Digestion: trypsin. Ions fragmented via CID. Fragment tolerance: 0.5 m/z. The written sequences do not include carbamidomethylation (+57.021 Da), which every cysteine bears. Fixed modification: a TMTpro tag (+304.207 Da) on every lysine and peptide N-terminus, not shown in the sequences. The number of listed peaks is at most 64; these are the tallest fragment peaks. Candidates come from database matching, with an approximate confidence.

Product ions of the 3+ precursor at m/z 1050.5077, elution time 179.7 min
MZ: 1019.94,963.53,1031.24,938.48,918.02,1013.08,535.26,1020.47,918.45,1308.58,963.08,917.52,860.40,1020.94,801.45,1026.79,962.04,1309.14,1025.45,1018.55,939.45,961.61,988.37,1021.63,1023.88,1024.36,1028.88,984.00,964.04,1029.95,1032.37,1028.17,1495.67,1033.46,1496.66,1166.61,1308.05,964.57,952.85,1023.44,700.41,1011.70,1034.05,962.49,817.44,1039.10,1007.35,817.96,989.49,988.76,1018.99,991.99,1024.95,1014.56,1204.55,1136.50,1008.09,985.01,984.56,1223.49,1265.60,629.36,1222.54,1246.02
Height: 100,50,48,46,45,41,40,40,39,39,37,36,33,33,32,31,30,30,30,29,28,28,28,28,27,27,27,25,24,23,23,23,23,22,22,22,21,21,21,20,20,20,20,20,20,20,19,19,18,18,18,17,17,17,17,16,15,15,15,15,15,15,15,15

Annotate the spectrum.
y(5) 629.36 | y(6) 700.41 | y(7) 801.45 | y(8) 938.48 | y(10) 1166.61 | y(11) 1265.60 | y(13) 1495.67 | y(17) 2+ 1008.09 | y(22) 2+ 1308.58 | b(2) 535.26 | b(5) 860.40 | b(6) 988.37 | b(8) 1222.54 | y(9)-NH3 1020.47 | b(8)-H2O 1204.55 | y(8) isotope 939.45 | y(13) isotope 1496.66

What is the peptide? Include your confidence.
DDPEVQFSWFVDDVEVHTAQTQPR
Confidence: confident, 99%

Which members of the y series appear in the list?
y5, y6, y7, y8, y10, y11, y13, y17 and y22.

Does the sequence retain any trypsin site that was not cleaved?
None were missed.

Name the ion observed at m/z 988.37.
That peak, m/z 988.37, is b(6): the first 6 residues (DDPEVQ), charge 1+.

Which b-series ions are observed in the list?
b2, b5, b6 and b8.